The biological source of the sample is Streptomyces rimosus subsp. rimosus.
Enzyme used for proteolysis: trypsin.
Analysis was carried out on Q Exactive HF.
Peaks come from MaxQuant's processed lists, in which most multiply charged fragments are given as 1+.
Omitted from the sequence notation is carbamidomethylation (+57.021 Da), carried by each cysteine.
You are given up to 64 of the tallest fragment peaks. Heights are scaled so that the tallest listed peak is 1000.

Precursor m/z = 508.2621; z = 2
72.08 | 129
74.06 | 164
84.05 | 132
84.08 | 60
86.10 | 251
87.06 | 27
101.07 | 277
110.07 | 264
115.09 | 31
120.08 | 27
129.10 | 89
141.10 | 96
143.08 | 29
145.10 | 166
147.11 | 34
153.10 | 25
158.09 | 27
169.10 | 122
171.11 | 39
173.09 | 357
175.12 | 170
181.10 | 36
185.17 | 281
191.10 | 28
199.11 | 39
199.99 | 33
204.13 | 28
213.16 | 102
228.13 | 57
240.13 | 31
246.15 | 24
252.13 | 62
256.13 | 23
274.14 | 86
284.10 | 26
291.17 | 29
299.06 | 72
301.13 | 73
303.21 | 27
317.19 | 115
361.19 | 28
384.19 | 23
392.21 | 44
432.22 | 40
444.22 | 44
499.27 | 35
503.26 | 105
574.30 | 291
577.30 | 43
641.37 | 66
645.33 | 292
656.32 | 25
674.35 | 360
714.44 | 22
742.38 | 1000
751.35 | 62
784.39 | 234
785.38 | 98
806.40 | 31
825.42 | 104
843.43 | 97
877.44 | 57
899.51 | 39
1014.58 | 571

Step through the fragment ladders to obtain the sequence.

The precursor appears at m/z 508.2621 with charge 2+; its neutral mass is 1014.510 Da.

Reading from the C-terminal end, the y series starts at water plus a proton (19.018):
y1 175.12: +156.10 = R
y2 246.15: +71.03 = A
y3 317.19: +71.04 = A
y4 432.22: +115.03 = D
y5 503.26: +71.04 = A
y6 574.30: +71.04 = A
y7 645.33: +71.03 = A
y8 742.38: +97.05 = P
y9 843.43: +101.05 = T
Mass difference, last y ion to MH+: 172.09 = a mass that would fit A + T

b series, reading in from the N-terminus, initial value a proton (1.007):
b2 173.09: +172.08 = a mass that would fit A + T
b3 274.14: +101.05 = T

Sequence with mass gaps: {172.08}TPAAADAAR.

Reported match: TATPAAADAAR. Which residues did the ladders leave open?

- TA: calculated 172.085, observed 172.08
Calculated mass 1014.509 Da; observed 1014.510 Da.

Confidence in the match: 0.99
Marked peaks: y1 = 175.12 | y2 = 246.15 | y3 = 317.19 | y4 = 432.22 | y5 = 503.26 | y5^2+ = 252.13 | y6 = 574.30 | y7 = 645.33 | y8 = 742.38 | y9 = 843.43 | b2 = 173.09 | b3 = 274.14 | y1-NH3 = 158.09 | y9-H2O = 825.42 | b3-H2O = 256.13 | a1 = 74.06 | a2 = 145.10 | internal AA-CO = 115.09 | internal PA-CO = 141.10 | internal AA = 143.08 | internal PA = 169.10 | internal TP-CO = 171.11 | internal TP-H2O = 181.10 | internal TP = 199.11 | internal PAA = 240.13